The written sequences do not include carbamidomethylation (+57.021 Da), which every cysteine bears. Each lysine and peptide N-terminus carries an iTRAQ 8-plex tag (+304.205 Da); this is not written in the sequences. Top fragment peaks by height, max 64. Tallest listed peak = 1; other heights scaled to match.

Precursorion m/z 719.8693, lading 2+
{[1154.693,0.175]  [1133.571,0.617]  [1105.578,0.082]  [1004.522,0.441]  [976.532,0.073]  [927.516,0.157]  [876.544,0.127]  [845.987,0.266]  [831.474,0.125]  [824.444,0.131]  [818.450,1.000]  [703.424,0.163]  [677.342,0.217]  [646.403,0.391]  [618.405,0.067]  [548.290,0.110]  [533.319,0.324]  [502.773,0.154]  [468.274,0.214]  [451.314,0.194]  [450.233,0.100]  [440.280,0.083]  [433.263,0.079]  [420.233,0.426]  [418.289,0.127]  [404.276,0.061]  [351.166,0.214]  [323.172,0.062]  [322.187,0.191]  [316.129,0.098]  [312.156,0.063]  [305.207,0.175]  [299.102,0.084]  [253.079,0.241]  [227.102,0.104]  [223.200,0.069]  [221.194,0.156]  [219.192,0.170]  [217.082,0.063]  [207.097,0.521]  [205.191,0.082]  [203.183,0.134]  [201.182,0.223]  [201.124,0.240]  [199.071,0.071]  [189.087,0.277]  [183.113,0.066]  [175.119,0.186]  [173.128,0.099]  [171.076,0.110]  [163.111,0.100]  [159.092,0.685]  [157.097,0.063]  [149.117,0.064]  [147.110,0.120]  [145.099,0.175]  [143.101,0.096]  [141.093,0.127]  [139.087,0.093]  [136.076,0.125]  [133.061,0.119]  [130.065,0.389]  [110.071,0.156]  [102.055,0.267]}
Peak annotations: 207.097: y2 +TS | 420.233: b1 +D | 533.319: b2 +L | 646.403: b3 +L | 703.424: b4 +G | 818.450: b5 +D | 1004.522: b6 +W | 1133.571: b7 +E | 189.087: y2-H2O | 618.405: a3 | 976.532: a6 | 1105.578: a7 | 173.128: int(VT-CO) | 183.113: int(VT-H2O) | 201.124: int(VT) | 316.129: int(WE) | 102.055: imm(E) | 159.092: imm(W)
Hits: {"DLLGDWEVTS": 0.99}
Formula: C57[13C]7H99N14[15N]O22 | Mass error: -3.7 ppm | Intensity explained: 48% | Protein match: Alpha-mannosidase (C7M84_021358, A0A3R7QZR3) | Residues: 969-978 | Organism: Penaeus vannamei | Cleavage: one end was not made by the enzyme | Stretches of unproven order: T9-S10

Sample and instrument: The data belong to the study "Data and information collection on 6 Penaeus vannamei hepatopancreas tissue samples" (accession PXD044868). The sample material stems from Penaeus vannamei. Protein cleavage by trypsin. Source instrument: Q Exactive HF.